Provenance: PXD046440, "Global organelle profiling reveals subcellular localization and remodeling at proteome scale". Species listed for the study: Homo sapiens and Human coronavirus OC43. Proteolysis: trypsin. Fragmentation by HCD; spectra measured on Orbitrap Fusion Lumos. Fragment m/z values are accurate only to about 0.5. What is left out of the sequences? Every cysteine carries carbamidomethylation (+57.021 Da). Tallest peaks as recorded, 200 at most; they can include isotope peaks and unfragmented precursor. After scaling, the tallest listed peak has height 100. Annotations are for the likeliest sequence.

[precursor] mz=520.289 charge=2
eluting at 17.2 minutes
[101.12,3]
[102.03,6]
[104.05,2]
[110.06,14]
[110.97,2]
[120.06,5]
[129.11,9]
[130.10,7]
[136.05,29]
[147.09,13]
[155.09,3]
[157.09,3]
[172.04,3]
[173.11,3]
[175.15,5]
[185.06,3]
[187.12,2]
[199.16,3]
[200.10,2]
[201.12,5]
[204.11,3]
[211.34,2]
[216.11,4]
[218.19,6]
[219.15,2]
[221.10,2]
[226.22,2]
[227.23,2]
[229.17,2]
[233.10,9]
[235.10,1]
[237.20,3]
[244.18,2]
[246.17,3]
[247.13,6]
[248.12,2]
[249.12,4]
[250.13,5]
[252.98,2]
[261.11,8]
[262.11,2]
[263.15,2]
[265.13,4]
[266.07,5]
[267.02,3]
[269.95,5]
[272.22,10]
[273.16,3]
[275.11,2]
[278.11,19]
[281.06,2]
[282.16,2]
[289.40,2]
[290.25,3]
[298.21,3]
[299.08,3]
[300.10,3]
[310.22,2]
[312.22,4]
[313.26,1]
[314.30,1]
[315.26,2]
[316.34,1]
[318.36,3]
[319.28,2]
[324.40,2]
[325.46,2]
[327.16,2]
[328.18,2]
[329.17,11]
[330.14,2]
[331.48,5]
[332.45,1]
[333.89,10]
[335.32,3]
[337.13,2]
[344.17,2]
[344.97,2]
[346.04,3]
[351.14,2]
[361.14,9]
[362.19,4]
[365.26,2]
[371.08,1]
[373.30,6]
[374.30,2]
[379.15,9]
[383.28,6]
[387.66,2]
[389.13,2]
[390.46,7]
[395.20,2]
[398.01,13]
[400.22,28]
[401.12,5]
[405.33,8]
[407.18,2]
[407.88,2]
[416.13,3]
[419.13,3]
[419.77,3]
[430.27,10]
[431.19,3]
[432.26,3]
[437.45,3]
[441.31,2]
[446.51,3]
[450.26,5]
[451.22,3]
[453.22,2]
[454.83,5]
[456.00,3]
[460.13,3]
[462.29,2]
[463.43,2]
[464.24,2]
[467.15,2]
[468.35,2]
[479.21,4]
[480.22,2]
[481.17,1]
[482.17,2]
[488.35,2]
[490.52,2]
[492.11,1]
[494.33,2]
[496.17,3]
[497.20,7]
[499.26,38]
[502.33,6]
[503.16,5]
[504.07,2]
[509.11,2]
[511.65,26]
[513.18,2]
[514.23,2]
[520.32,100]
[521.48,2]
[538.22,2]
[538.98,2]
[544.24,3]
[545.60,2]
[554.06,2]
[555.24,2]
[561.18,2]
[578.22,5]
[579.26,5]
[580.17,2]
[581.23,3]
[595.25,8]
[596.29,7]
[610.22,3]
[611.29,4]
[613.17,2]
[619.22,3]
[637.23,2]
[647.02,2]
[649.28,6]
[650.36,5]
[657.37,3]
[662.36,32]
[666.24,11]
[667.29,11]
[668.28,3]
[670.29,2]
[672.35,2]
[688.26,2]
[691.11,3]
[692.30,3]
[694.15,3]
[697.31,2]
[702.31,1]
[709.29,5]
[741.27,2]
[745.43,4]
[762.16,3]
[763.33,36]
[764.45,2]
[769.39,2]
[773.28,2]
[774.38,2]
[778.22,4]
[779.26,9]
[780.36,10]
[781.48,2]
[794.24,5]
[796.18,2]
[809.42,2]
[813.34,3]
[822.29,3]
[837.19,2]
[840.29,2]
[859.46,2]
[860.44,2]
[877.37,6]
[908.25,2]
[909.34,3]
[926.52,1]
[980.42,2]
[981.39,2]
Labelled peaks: y1 at 147.09; y4 at 430.27; y7++ at 398.01; y8++ at 454.83; b2 at 246.17; b3 at 383.28; b4 at 496.17; b5 at 610.22; b6 at 709.29; y1-H2O at 129.11; y2-NH3 at 201.12; b4-NH3 at 479.21; p-H2O++ at 511.65; imm(H) at 110.06; y4 isotope at 431.19
Proposed peptide: MNHLNVLAK
Chance of being right: 0.99
Modified residues: none | Molecular formula: C45H78N14O12S | Share of listed intensity explained: 12% | Backbone bonds with an ion: 7 of 8 | Protein match: Breast cancer anti-estrogen resistance protein 1 (BCAR1, P56945) | Order not shown by the fragments: L7-A8